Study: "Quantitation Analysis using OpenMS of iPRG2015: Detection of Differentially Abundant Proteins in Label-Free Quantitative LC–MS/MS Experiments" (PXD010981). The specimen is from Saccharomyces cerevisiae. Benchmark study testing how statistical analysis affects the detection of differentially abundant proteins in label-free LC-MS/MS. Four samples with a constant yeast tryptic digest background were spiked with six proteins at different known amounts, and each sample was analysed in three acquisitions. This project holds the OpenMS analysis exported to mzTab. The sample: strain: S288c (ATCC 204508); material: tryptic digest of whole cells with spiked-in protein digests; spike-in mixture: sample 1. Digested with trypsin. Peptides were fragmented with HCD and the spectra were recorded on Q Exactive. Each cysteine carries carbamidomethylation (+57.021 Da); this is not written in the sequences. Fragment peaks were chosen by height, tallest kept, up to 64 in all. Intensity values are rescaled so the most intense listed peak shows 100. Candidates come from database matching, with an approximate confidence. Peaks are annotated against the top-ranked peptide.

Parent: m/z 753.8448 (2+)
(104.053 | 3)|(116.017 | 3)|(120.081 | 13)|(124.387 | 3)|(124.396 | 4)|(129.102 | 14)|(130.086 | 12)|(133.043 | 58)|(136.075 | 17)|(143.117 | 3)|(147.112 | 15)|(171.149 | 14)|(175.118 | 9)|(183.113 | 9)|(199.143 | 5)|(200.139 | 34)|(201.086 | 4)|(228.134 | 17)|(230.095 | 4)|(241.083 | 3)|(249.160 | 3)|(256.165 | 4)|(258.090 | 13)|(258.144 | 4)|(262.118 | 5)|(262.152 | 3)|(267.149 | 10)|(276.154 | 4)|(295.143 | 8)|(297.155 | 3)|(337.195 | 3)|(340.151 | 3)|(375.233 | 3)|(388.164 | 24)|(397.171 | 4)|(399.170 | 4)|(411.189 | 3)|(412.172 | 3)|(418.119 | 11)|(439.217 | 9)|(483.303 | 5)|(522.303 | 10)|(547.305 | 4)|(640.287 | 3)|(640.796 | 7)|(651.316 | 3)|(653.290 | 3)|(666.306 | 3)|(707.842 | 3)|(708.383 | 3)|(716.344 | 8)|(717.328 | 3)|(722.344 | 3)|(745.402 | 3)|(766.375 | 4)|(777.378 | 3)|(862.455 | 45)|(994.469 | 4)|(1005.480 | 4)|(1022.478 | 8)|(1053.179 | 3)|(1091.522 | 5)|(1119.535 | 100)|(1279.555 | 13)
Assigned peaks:
175.118: y1
262.152: y2
375.233: y3
522.303: y4
708.383: y5
862.455: y7
1022.478: y8
1119.535: y9
1279.555: y10
640.287: y10(2+)
228.134: b2
388.164: b3
200.139: a2
230.095: int. CP-CO
258.090: int. CP
418.119: int. CPC
120.081: imm(F)
133.043: imm(C(cam))
Best candidate: NLCPCPGWFISR
Conf.: 0.90
PTMs: only the fixed ones | Formula: C67H99N19O17S2 | Theoretical neutral mass: 1505.6908 Da | Backbone bonds with an ion: 9 of 11 | Protein match: GTPase-activating protein BEM2/IPL2 (BEM2, P39960) | Species: Saccharomyces cerevisiae